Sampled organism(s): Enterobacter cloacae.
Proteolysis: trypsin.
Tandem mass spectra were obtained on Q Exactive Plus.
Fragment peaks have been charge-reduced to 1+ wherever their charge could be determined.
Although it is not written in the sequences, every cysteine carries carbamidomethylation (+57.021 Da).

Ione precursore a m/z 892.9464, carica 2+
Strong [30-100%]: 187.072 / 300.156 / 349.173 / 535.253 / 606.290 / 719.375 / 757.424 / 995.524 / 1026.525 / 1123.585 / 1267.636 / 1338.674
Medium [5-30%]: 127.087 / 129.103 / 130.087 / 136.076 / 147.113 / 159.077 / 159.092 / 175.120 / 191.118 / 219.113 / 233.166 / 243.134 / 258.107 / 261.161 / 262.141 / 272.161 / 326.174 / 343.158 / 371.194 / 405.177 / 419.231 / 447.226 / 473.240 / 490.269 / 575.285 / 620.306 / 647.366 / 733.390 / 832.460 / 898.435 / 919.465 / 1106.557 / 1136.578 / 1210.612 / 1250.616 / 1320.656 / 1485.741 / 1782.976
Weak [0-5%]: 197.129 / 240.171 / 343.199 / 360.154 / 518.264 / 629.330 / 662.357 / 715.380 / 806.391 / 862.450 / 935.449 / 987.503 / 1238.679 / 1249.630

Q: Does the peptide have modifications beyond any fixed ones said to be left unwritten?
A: No, none to report.

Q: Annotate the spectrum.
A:
m/z 1267.636: y11
m/z 1338.674: y12
m/z 300.156: b3
m/z 606.290: y5
m/z 535.253: y4
m/z 187.072: b2
m/z 349.173: y3
m/z 719.375: y6
m/z 995.524: y8
m/z 1123.585: y9
m/z 832.460: y7
m/z 1485.741: y13
m/z 1210.612: y10
m/z 233.166: int LF-CO
m/z 261.161: int LF
m/z 1106.557: y9-NH3
m/z 272.161: a3
m/z 1320.656: y12-H2O
m/z 129.103: y1-H2O
m/z 147.113: y1
m/z 262.141: y2
m/z 219.113: int FA
m/z 447.226: b4
m/z 159.077: a2
m/z 419.231: a4
m/z 243.134: int EL
m/z 136.076: imm. Y
m/z 490.269: a5
m/z 191.118: int FA-CO
m/z 1250.616: y11-H2O iso1
m/z 159.092: imm. W
m/z 575.285: b6
m/z 130.087: y1-NH3
m/z 518.264: b5
m/z 1249.630: y11-H2O

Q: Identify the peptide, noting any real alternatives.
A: GELFAGSQYLLAWSDK (prob. 99%)

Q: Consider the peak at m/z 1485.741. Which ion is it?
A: The m/z 1485.741 peak is y13, meaning the last 13 residues (FAGSQYLLAWSDK), charge 1+.

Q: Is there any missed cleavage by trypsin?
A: No.

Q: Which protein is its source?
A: Thymidine kinase (tdk, A0AB37VJL7), residues 122 to 137.

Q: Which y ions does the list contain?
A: y1, y2, y3, y4, y5, y6, y7, y8, y9, y10, y11, y12 and y13.